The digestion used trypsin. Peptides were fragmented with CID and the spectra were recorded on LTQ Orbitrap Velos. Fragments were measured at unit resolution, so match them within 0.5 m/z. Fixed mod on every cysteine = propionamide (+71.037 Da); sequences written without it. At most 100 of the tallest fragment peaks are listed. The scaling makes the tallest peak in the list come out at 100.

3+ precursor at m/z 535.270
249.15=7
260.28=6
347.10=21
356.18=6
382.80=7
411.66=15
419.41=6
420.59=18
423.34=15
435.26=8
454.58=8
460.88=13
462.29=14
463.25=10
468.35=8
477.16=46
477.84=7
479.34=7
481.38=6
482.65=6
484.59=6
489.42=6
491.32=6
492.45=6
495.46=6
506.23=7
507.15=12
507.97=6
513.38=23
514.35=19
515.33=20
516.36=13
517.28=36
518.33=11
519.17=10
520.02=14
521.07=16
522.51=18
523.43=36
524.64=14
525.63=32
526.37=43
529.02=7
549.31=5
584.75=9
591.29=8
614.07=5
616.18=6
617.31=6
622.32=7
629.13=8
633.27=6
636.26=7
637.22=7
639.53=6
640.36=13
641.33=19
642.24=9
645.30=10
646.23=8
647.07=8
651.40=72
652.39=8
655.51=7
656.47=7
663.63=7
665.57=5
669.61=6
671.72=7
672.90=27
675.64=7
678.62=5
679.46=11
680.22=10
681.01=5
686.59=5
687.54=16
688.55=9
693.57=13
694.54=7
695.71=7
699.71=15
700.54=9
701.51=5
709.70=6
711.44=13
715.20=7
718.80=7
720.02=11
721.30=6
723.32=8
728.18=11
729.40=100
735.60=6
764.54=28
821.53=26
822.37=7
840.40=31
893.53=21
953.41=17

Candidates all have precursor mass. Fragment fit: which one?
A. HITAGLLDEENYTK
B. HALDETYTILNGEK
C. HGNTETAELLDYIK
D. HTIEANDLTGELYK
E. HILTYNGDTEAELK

Option C. Matched b and y ions by option: 8 for A, 7 for B, 17 for C, 6 for D and 4 for E.

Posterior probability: 99%
Peak identities:
b13^2+ 729.40
y5 651.40
b9^2+ 477.16
b8 840.40
y6 764.54
b12^2+ 672.90
y7 893.53
b9 953.41
y3 423.34
b8-H2O^2+ 411.66
b7 711.44
b6 640.36
b11^2+ 591.29
y5 13C 652.39
b6-H2O 622.32
b7^2+ 356.18
y2 260.28